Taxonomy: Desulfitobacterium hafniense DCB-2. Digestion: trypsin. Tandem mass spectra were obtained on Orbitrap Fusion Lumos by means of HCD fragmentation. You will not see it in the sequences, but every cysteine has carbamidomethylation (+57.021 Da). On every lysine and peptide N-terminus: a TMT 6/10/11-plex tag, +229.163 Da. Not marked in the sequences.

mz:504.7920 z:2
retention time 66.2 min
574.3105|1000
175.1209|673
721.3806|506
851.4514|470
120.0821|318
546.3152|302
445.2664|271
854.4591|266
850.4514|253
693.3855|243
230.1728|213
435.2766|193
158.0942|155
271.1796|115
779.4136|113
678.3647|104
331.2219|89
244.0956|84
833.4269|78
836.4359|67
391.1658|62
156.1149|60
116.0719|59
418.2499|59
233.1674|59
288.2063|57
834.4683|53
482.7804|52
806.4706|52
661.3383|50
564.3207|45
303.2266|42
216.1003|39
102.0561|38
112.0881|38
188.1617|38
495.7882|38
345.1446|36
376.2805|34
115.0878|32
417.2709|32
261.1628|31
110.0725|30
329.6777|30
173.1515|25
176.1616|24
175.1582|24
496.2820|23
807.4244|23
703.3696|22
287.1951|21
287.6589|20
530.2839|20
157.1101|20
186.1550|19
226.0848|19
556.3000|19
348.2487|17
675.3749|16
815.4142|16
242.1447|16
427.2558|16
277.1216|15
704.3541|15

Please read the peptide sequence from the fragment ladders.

The precursor at m/z 504.7920 with charge 2+ has a neutral mass of 1007.569 Da.

We read the y series from the C-terminus, starting from water plus a proton (19.018):
y1 175.1209: +156.1031 = R
y2 288.2063: +113.0854 = L/I
y3 435.2766: +147.0703 = F
y4 564.3207: +129.0441 = E
From the last y ion to the intact peptide (MH+): 444.26 = a gap that could be N + T, or Q + S, after taking off the terminal +229.16

b fragments, read from the N-terminus, starting with one proton (1.007):
b1 287.1951: +286.1878 = G with the terminal +229.16
b3 445.2664: +158.0713 = a gap that could be A + S, or G + T
b4 574.3105: +129.0441 = E
b5 721.3806: +147.0701 = F
b6 834.4683: +113.0877 = L/I
Step from the final b ion to the whole peptide (MH+ - H2O): 156.10 = R

Reading, N- to C-terminus: G<158.0713>EFLR (unresolved stretches are given as masses). Any L could be I.

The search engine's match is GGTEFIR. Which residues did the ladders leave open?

The gap of 158.0713 is GT, calculated 158.069.
Peptide mass: 1007.560 Da (calculated).

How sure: near certain, 98%
Fragment assignments:
- 574.3105: b4
- 175.1209: y1
- 721.3806: b5
- 120.0821: immonium F
- 546.3152: y4-H2O
- 445.2664: b3
- 693.3855: a5
- 230.1728: cleaved tag
- 435.2766: y3
- 158.0942: y1-NH3
- 271.1796: y2-NH3
- 418.2499: y3-NH3
- 233.1674: internal-FI-CO
- 288.2063: y2
- 834.4683: b6
- 806.4706: a6
- 564.3207: y4
- 102.0561: immonium E
- 112.0881: immonium R-NH3
- 495.7882: p-H2O++
- 417.2709: a3
- 261.1628: internal-FI
- 496.2820: p-NH3++
- 703.3696: b5-H2O
- 287.1951: b1
- 157.1101: y1-H2O
- 556.3000: b4-H2O
- 427.2558: b3-H2O
- 277.1216: internal-EF